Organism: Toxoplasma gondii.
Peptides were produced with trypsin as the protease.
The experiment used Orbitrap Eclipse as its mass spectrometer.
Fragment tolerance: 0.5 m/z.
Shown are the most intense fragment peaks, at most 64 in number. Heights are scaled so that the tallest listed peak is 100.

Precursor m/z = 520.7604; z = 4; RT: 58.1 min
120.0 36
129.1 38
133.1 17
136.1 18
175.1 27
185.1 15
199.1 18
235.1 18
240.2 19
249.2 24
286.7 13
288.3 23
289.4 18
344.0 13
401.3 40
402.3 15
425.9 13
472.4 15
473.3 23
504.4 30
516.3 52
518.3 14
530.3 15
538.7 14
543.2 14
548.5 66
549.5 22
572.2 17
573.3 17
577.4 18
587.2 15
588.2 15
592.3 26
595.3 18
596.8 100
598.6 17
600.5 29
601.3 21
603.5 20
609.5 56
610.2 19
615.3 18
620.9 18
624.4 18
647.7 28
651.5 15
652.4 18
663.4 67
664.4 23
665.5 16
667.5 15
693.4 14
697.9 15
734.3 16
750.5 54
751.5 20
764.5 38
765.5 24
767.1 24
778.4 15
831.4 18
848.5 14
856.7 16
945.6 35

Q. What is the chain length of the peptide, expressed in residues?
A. 19 residues.

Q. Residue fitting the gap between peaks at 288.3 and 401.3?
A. With a residue mass of 113.1, leucine or isoleucine (L/I) matches the gap of 113.0.

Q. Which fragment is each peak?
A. y1 +R at 175.1, y2 +L at 288.3, y3 +L at 401.3, y4 +F at 548.5, y5 +D at 663.4, y6 +S at 750.5, b12^2 at 609.5, b15^2 +LSD at 767.1, b2-H2O at 240.2, b12-H2O^2 at 600.5, b16-H2O^2 at 831.4, imm(F) at 120.0, y3 isotope at 402.3, y4 isotope at 549.5, y5 isotope at 664.4, y6 isotope at 751.5

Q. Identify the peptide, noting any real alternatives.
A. KEESEGGKADGELSDFLLR
Chance of being right: 99%